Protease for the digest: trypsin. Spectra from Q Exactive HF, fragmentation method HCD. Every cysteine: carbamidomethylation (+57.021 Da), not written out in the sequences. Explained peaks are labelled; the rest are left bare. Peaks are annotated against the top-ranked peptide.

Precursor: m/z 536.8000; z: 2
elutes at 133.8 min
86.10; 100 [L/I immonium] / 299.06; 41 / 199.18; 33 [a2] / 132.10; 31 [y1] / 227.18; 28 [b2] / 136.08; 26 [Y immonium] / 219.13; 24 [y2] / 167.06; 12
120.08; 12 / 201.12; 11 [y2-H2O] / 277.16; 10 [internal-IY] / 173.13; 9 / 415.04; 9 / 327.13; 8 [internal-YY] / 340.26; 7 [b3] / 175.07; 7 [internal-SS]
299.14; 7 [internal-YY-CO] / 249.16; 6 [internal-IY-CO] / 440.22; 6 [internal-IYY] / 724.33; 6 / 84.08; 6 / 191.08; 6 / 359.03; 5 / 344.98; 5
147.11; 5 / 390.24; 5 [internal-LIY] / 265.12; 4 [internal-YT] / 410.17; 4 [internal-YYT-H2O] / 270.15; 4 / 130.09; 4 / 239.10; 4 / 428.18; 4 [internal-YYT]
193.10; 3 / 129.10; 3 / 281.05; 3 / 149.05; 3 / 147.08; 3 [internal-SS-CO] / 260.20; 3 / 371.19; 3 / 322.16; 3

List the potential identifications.
LLIYYTSSL, probability 0.95

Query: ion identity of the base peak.
m/z 86.10 is L/I immonium: the immonium ion of leucine or isoleucine.

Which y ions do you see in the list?
y1 and y2.

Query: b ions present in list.
b2 and b3.

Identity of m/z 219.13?
The ion at m/z 219.13 is y2, corresponding to the last 2 residues (SL), charge 1+.